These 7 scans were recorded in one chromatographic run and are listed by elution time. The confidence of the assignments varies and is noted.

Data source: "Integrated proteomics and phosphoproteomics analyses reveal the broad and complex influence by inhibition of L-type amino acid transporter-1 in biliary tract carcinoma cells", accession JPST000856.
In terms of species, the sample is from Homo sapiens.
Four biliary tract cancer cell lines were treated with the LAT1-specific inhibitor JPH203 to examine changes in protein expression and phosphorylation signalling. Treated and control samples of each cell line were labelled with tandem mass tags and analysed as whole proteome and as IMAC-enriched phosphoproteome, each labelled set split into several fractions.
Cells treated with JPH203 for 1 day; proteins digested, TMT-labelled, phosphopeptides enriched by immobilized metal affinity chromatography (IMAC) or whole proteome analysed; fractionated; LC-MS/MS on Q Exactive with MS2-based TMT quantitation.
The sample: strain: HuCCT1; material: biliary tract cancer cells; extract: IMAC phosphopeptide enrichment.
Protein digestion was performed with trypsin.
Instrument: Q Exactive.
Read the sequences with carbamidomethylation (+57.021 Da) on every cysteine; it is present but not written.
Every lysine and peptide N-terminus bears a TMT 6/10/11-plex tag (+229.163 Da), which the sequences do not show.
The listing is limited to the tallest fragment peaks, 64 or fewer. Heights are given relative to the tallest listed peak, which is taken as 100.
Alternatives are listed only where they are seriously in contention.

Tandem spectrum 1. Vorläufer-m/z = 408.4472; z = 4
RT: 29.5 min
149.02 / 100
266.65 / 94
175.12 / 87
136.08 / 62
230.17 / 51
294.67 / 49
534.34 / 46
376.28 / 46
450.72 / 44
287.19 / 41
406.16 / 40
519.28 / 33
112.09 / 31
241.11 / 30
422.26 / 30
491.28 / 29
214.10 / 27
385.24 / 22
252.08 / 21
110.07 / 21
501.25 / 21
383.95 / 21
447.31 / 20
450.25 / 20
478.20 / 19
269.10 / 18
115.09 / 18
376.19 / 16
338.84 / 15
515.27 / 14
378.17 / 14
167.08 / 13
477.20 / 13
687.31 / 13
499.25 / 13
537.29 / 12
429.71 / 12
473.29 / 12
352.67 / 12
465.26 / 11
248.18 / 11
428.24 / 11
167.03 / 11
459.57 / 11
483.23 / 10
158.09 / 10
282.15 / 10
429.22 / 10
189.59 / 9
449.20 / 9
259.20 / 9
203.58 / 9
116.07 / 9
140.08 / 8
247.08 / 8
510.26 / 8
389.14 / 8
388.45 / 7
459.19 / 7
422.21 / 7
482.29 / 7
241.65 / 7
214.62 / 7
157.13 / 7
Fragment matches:
112.09  imm. R-17
136.08  imm. Y
158.09  y1-17
175.12  y1
214.62  y3-17^2
230.17  cleaved tag
259.20  a1
266.65  y4^2
287.19  b1
338.84  y9^3
352.67  y6^2
383.95  parent-98^4
422.21  y7-17^2
422.26  a2
428.24  y3-17
450.25  b2
450.72  y8-17^2
483.23  int. PGRGD
499.25  y9-17^2
501.25  b8-98^2
515.27  y4-17
519.28  b3-98
687.31  y6-17
Peptide: GYS(+79.97)PGRGDSNRR
Match confidence: confident
Competing matches: none close
Molecular formula: C60[13C]4H105N23[15N]O24P
Error: +1.3 ppm
Matched intensity: 46%
Bond coverage: 6 of 11
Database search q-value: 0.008
From protein: BCLAF1 and THRAP3 family member 3 (BCLAF3, A2AJT9)

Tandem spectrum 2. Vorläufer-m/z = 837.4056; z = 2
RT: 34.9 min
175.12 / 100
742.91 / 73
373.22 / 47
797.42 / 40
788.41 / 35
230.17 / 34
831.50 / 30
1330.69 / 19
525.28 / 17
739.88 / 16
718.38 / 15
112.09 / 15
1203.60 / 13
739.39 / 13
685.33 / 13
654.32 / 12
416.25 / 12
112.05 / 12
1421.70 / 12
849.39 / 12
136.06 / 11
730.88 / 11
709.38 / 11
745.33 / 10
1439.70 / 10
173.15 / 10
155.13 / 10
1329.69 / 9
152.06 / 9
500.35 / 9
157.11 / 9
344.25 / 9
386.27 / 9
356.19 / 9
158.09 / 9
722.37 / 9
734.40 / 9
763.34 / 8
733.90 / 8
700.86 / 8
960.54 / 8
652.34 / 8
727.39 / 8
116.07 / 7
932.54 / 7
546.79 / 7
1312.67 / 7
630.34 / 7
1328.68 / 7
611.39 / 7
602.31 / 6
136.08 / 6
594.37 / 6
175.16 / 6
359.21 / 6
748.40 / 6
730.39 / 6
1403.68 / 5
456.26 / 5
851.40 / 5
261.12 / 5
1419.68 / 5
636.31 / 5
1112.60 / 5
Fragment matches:
112.09  imm. R-17
157.11  y1-18
158.09  y1-17
175.12  y1
230.17  cleaved tag
356.19  y3-17
359.21  b1
373.22  y3
456.26  y4-98
602.31  b6-98^2
745.33  y6-98
788.41  parent-98^2
831.50  b3
932.54  a4
960.54  b4
1203.60  b6-98
Peptide: EKDECT(+79.97)PTR
Match confidence: confident
Competing matches: none close
Molecular formula: C60[13C]8H115N16[15N]2O26PS
Error: +4.1 ppm
Matched intensity: 39%
Bond coverage: 5 of 8
From protein: U2 snRNP-associated SURP motif-containing protein (U2SURP, O15042)

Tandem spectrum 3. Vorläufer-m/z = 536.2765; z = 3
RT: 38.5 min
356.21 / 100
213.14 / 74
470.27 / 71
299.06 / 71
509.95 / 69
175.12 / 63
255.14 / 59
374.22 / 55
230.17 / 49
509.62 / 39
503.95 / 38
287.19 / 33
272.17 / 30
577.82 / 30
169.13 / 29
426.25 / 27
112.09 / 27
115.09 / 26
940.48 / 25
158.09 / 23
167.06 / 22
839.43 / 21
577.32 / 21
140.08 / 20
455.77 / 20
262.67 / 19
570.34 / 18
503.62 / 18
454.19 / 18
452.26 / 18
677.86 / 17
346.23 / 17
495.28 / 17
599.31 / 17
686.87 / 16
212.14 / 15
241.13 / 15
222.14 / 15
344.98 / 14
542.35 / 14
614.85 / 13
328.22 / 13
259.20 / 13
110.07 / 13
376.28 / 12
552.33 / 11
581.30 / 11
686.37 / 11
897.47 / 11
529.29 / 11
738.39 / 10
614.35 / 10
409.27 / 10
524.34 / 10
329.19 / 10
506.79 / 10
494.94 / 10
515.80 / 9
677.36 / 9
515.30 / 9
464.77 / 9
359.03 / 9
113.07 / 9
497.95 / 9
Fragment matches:
112.09  imm. R-17
158.09  y1-17
175.12  y1
230.17  cleaved tag
255.14  y2-17
259.20  a1
272.17  y2
287.19  b1
356.21  b2-98
452.26  y4-18
454.19  b2
455.77  b7-98^2
470.27  y4
503.62  parent-98^3
552.33  b4-98
577.32  y10^2
577.82  y10^2 iso1
581.30  y5-18
599.31  y5
738.39  y6-17
839.43  y7-17
940.48  y8-17
Peptide: GS(+79.97)PVTTREPTPR
Match confidence: confident
Competing matches: none close
Molecular formula: C62[13C]4H113N19[15N]O24P
Error: -0.1 ppm
Matched intensity: 45%
Bond coverage: 6 of 11
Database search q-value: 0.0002
From protein: Nuclear receptor corepressor 2 (NCOR2, Q9Y618)

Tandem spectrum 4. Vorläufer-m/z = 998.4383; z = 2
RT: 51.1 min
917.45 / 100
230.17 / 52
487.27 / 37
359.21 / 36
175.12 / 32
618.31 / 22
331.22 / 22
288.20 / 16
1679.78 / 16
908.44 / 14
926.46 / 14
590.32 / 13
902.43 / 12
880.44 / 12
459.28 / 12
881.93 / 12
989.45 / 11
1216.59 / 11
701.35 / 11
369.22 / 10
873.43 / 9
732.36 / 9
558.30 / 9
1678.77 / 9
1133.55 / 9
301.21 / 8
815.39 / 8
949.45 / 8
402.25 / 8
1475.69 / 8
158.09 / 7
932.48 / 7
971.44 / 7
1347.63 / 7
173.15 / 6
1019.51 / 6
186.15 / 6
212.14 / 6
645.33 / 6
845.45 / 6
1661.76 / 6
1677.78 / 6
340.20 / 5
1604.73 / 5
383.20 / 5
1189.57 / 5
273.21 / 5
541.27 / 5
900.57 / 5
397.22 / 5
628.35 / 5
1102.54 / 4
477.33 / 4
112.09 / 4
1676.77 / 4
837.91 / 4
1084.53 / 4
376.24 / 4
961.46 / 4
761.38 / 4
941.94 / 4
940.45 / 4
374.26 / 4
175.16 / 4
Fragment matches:
112.09  imm. R-17
158.09  y1-17
175.12  y1
230.17  cleaved tag
288.20  y2
331.22  a1
359.21  b1
459.28  a2
487.27  b2
558.30  y6-98
590.32  a3
618.31  b3
645.33  y7-98
701.35  b4-64
732.36  y8-98
815.39  b5-64
845.45  y9-98
932.48  y10-98
949.45  parent-98^2
989.45  b7-64
1019.51  y11-98
1102.54  b8-64
1133.55  y12-98
1189.57  b9-64
Peptide: EQMM(+15.99)NSSISSGSGS(+79.97)LR
Match confidence: tentative
Competing matches: EQMM(+15.99)NSSISSGS(+79.97)GSLR [doubtful]
From protein: Disks large homolog 1 (DLG1, Q12959)

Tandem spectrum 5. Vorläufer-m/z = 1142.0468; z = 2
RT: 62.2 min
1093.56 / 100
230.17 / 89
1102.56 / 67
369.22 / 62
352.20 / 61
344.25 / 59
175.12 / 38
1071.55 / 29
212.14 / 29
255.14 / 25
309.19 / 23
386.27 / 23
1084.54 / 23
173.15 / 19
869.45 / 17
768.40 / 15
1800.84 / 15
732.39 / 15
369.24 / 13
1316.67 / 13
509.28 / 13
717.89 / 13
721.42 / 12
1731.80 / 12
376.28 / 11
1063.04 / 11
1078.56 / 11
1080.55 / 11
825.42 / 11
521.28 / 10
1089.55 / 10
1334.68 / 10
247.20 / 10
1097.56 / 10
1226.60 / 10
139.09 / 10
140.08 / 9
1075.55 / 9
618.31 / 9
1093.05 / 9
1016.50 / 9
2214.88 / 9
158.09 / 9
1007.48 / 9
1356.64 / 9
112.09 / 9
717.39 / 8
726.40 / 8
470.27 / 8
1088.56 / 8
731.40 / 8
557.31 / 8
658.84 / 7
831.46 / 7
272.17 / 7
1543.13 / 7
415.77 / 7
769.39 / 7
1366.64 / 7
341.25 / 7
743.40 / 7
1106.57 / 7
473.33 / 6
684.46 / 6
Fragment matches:
112.09  imm. R-17
158.09  y1-17
175.12  y1
230.17  cleaved tag
255.14  y2-17
272.17  y2
352.20  y3-17
369.22  y3
386.27  b1
470.27  y4
557.31  y5
658.84  b9-98^2
731.40  b4-98
768.40  y7
869.45  y8
1088.56  b7-98
1093.05  parent-98^2
1097.56  y10
1226.60  y11
1316.67  b9-98
Peptide: RS(+79.97)FEVEEVETPNSTPPR
Match confidence: confident
Competing matches: none close
Molecular formula: C92[13C]4H153N25[15N]O36P
Error: +0.3 ppm
Matched intensity: 39%
Bond coverage: 10 of 16
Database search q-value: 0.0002
From protein: Septin-9 (SEPTIN9, Q9UHD8)

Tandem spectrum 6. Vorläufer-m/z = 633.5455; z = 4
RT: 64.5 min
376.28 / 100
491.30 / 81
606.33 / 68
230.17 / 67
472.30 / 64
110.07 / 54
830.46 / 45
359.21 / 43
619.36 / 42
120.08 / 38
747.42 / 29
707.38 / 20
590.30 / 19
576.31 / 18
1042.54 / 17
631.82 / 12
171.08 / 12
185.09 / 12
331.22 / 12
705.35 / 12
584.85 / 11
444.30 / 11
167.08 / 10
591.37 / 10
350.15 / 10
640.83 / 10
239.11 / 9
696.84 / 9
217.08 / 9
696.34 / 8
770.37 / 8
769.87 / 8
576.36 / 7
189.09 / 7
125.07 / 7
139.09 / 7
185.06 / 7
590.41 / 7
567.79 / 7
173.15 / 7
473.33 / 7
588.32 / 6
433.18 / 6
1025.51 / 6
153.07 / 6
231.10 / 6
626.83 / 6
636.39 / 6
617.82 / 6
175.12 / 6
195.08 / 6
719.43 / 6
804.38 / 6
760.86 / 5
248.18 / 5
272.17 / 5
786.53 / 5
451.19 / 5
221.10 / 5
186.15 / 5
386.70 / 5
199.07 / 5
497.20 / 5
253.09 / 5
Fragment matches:
110.07  imm. H
120.08  imm. F
171.08  int. ST-18
189.09  int. ST
199.07  int. ES-18
217.08  int. ES
221.10  int. HT-18
230.17  cleaved tag
231.10  int. TE
239.11  int. HT
253.09  int. DH
331.22  a1
350.15  int. PDH
359.21  b1
376.28  y1
444.30  a2
451.19  int. PDHT
472.30  b2
491.30  y2
497.20  int. HTEE
588.32  y3-18
590.30  b8-98^2
591.37  a3
606.33  y3
619.36  b3
640.83  b9-98^2
705.35  b10-98^2
707.38  y4
719.43  a4
747.42  b4
769.87  b11-98^2
770.37  b11-98^2 iso1
830.46  b5-98
1042.54  b7-98
Peptide: ELFQT(+79.97)PDHTEESTTDDK
Match confidence: confident
Competing matches: none close
Molecular formula: C99[13C]8H166N23[15N]2O43P
Error: +0.4 ppm
Matched intensity: 79%
Bond coverage: 8 of 16
From protein: Proliferation marker protein Ki-67 (MKI67, P46013)

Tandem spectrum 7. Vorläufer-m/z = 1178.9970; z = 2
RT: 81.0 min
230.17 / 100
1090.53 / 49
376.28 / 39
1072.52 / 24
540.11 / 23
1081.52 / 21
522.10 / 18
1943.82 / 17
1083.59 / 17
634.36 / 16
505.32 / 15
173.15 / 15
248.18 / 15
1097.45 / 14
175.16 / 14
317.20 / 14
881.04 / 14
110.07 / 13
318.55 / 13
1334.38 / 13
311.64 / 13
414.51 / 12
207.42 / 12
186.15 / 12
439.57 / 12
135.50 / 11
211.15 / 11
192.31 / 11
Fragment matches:
230.17  cleaved tag
317.20  b1
376.28  y1
505.32  y2
634.36  y3
1097.45  b9-98
Peptide: SGSS(+79.97)DSSYDFLST(+79.97)EEK
Match confidence: doubtful
Competing matches: SGSS(+79.97)DSSYDFLS(+79.97)TEEK [doubtful]; SGS(+79.97)SDSSYDFLST(+79.97)EEK [doubtful]; SGS(+79.97)SDSSYDFLS(+79.97)TEEK [doubtful]